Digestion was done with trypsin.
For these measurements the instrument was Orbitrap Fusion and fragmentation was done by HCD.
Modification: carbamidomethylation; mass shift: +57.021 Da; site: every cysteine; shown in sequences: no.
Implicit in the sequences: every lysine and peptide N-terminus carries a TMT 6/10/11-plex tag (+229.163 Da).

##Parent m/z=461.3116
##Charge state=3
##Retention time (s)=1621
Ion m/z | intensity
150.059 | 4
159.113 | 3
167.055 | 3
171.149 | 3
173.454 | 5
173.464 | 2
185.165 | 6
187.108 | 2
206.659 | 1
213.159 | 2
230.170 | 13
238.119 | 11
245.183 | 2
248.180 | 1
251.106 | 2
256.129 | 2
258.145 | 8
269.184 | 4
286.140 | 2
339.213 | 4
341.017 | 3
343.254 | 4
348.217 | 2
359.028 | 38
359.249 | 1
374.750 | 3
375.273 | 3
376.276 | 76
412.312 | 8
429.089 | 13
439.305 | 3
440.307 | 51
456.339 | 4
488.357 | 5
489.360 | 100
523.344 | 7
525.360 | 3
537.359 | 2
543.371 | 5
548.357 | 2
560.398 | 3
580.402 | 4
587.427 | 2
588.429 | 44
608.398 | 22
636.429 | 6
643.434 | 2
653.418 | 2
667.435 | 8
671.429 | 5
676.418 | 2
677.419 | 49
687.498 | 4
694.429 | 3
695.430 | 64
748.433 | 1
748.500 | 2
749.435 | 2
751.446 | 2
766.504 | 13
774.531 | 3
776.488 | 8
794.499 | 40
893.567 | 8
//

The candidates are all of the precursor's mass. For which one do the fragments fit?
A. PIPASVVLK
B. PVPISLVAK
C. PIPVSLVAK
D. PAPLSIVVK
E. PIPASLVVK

A.

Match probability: 0.99
Peak annotations: {"489.360": "y2", "376.276": "y1", "695.430": "b5", "440.307": "b2", "677.419": "b5-H2O", "588.429": "y3", "794.499": "b6", "608.398": "b4", "230.170": "cleaved tag", "766.504": "a6", "238.119": "int PAS-H2O", "667.435": "a5", "258.145": "int ASV", "412.312": "a2", "893.567": "b7", "776.488": "b6-H2O", "185.165": "int VL-CO", "580.402": "a4", "687.498": "y4", "774.531": "y5", "159.113": "int SV-CO", "256.129": "int PAS", "213.159": "int VL", "187.108": "int SV", "537.359": "b3", "245.183": "y2++", "359.249": "y1-NH3"}